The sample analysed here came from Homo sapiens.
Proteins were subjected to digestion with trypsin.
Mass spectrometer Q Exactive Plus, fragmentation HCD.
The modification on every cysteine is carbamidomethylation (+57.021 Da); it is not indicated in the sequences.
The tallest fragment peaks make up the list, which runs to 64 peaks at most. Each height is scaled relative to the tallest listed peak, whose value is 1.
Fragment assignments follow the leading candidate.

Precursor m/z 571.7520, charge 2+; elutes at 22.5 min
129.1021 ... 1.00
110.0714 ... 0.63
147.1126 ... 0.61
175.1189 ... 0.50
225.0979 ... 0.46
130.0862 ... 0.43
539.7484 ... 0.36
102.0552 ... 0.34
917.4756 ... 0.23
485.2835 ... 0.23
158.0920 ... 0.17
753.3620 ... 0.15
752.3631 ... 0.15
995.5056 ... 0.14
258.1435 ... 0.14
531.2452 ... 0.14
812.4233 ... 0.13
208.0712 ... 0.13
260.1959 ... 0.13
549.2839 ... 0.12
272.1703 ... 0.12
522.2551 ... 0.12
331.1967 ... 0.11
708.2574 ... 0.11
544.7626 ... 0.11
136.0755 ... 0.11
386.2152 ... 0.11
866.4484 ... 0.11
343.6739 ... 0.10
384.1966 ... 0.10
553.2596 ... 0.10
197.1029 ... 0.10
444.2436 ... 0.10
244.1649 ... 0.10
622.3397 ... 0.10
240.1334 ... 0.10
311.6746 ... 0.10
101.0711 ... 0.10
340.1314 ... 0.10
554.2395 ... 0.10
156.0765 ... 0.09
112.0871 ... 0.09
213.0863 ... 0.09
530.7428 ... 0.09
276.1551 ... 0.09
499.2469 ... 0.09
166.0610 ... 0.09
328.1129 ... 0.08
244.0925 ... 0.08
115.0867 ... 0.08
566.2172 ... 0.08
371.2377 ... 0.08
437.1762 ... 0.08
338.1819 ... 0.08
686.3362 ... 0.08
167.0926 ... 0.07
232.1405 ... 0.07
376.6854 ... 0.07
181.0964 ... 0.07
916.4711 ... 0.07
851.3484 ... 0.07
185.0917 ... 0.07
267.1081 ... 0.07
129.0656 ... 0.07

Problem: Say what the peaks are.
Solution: {"y1": 175.1189, "y4": 549.2839, "y5": 686.3362, "y5++": 343.6739, "b3": 328.1129, "b6": 708.2574, "y1-NH3": 158.0920, "y3-CH4SO": 371.2377, "y4-CH4SO": 485.2835, "y5-CH4SO": 622.3397, "y5-CH4SO++": 311.6746, "precursor-CH4SO++": 539.7484, "immonium Q": 101.0711, "immonium E": 102.0552, "immonium H": 110.0714, "immonium R-NH3": 112.0871}

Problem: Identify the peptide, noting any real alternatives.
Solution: (-17.03)-QSEEHNM(+15.99)LR, 98%

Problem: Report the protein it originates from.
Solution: Importin-11 (IPO11, Q9UI26), residues 612 to 620.

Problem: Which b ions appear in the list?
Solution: b3 and b6.

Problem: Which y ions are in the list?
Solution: y1, y4 and y5.

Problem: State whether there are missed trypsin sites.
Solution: No.